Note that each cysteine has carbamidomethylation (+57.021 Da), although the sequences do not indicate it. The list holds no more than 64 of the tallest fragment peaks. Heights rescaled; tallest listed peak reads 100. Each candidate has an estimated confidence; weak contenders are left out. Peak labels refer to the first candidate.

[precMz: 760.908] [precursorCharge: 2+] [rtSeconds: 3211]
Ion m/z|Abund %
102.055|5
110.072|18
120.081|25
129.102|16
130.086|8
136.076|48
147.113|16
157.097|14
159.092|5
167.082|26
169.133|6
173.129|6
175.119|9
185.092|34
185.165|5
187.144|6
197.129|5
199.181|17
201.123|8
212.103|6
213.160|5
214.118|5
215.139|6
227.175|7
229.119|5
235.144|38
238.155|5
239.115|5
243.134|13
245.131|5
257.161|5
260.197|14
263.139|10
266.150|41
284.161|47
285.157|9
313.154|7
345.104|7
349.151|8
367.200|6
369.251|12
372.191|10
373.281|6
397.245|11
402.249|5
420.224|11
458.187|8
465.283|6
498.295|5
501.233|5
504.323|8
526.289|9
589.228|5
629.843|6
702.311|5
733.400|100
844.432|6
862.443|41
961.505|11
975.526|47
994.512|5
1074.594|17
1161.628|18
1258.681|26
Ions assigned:
102.055: immonium E
120.081: immonium F
136.076: immonium Y
157.097: int. PS-28
167.082: int. PS-18
169.133: int. VP-28
175.119: y_1
185.092: int. PS
185.165: int. VI-28
197.129: int. VP
213.160: int. VI
215.139: int. IE-28
235.144: a_2
243.134: int. IE
245.131: b_2-18
263.139: b_2
266.150: int. VPS-18
284.161: int. VPS
367.200: y_7^2
397.245: int. PSVI
402.249: y_4
526.289: int. PSVIE
629.843: y_12^2
733.400: y_7
844.432: y_8-18
862.443: y_8
975.526: y_9
1074.594: y_10
1161.628: y_11
1258.681: y_12
Assignment: YVPSVIEPSFGIGR 99%
Intensity explained: 69%
Cleavages seen: 8 of 13
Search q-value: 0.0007
Protein match: Glycine--tRNA ligase 1, mitochondrial (GRS1, P38088)
Position in protein: 525-538
Protein's organism: Saccharomyces cerevisiae
Measured neutral mass: 1519.801 Da

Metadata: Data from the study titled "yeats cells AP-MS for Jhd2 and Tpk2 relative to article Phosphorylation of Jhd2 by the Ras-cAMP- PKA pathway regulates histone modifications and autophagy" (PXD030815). The sample was obtained from Saccharomyces cerevisiae. Experimental condition: material: affinity-purified protein complexes from cell lysate; medium: YPD rich medium; time: grown to OD600 1.0; extract: anti-FLAG or IgG bead affinity purification, on-bead trypsin digest. Protein digestion was performed with trypsin. Instrument: Q Exactive HF (fragmentation by HCD).